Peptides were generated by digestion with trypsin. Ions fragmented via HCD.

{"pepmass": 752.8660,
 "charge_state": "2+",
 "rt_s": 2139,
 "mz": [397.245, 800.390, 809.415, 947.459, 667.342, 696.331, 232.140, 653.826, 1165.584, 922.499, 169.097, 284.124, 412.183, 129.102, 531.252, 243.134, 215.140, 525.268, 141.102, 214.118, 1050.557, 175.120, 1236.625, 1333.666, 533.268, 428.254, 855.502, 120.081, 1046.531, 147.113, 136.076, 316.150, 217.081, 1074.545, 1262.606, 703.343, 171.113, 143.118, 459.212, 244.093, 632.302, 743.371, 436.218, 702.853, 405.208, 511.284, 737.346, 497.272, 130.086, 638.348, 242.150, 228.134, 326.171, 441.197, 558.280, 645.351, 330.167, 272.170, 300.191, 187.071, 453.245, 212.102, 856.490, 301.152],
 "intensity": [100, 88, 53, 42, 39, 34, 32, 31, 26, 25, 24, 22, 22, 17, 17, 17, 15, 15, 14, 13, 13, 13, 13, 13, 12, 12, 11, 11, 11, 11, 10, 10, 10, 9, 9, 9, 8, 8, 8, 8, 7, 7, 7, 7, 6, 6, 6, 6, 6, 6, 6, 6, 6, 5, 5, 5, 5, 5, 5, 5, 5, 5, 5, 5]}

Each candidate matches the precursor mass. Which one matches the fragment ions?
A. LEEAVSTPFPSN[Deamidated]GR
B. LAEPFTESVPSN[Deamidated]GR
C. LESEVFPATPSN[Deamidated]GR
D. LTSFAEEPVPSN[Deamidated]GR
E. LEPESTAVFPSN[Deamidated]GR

The peptide is LESEVFPATPSN[Deamidated]GR (C).

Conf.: 0.95
Fragment assignments: y1 +R = 175.120; y2 +G = 232.140; y5 +PSN[Deamidated] = 531.252; y6 +T = 632.302; y7 +A = 703.343; y8 +P = 800.390; y9 +F = 947.459; y10 +V = 1046.531; y12 +SE = 1262.606; y13^2+ +E = 696.331; b2 +LE = 243.134; b3 +S = 330.167; b4 +E = 459.212; b5 +V = 558.280; b4-H2O = 441.197; a2 = 215.140; int SEV = 316.150; immonium F = 120.081